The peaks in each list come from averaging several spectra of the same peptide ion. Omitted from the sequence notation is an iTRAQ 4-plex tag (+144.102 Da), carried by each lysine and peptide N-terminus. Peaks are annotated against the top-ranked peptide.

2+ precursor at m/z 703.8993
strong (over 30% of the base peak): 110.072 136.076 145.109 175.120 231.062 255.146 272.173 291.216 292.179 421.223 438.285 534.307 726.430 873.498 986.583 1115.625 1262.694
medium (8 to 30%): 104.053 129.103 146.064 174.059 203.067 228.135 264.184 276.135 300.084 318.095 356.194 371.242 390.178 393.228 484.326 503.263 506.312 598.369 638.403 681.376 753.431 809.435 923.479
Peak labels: whole tag (145.109), y1 (175.120), int. NI (228.135), y2-NH3 (255.146), a1 (264.184), y2 (272.173), int. FQ (276.135), b1 (292.179), int. QNI (356.194), y3 (371.242), int. FQN (390.178), a2 (393.228), b2 (421.223), y4 (484.326), int. LFQN (503.263), a3 (506.312), b3 (534.307), y5 (598.369), b4 (681.376), y6 (726.430), b5 (809.435), y7 (873.498), b6 (923.479), y8 (986.583), y9 (1115.625)
Peptide matches:
* FELFQNIVPR	99%
Mods: only the fixed ones | Calculated mass: 1405.7840 Da | Bonds covered: 9 of 9

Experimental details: In terms of species, the sample is from Plasmodium falciparum. Fragmentation = HCD.